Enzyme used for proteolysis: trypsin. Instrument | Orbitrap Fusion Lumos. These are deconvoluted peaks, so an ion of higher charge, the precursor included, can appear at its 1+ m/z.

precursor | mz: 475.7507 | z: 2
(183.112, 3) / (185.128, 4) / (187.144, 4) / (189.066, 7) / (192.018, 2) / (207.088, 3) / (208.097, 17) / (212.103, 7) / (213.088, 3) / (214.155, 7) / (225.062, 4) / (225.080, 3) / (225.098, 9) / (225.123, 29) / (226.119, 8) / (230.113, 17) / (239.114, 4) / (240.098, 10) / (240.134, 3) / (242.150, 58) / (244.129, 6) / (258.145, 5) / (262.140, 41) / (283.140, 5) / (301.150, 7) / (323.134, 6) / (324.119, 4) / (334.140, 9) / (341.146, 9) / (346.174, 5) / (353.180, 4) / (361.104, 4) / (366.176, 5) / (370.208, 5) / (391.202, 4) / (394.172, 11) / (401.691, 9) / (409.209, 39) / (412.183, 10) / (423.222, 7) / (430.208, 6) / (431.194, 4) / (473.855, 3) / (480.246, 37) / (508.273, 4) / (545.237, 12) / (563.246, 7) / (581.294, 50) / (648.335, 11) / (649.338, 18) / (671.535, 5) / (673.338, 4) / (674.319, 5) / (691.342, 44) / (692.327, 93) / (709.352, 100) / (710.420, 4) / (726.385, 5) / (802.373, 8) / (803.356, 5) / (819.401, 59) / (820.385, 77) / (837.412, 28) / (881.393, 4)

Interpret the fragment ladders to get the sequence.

The precursor is at m/z 475.7507, its charge is 2+, and its neutral mass is 949.487 Da.

y series from the C-terminal end, starting value H2O + H+ (19.018):
y2 262.140: +243.122 = a gap that fits D + K, or R + S (order open)
y3 409.209: +147.069 = F
y4 480.246: +71.037 = A
y5 581.294: +101.048 = T
y6 709.352: +128.058 = Q
y7 837.412: +128.060 = Q
From the last y ion to the whole peptide (MH+): 113.08 = L/I

b ions, from the N-terminus, starting at a proton (1.007):
b2 242.150: +241.143 = a gap that fits L/I + Q (order open)
b3 370.208: +128.058 = Q

Reading, N- to C-terminus: LQQTAF<gap 243.122> (unresolved stretches are given as masses). Read L as L or I.

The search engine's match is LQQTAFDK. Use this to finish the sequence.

DK accounts for the 243.122 gap (calc. 243.122).
Peptide mass: 949.487 Da (calculated).

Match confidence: confident
Peak annotations:
- y6, 709.352
- y6-NH3, 692.327
- y7-NH3, 820.385
- y7-H2O, 819.401
- b2, 242.150
- y5, 581.294
- y6-H2O, 691.342
- y2, 262.140
- y3, 409.209
- y4, 480.246
- b2-NH3, 225.123
- y7, 837.412
- int QT, 230.113
- int AFD, 334.140
- int QTA, 301.150
- int QT-H2O, 212.103
- a2, 214.155
- y2-H2O, 244.129
- b3, 370.208
- int QTA-H2O, 283.140
- y6-H2O++, 346.174
- b3-NH3, 353.180
- y3-H2O, 391.202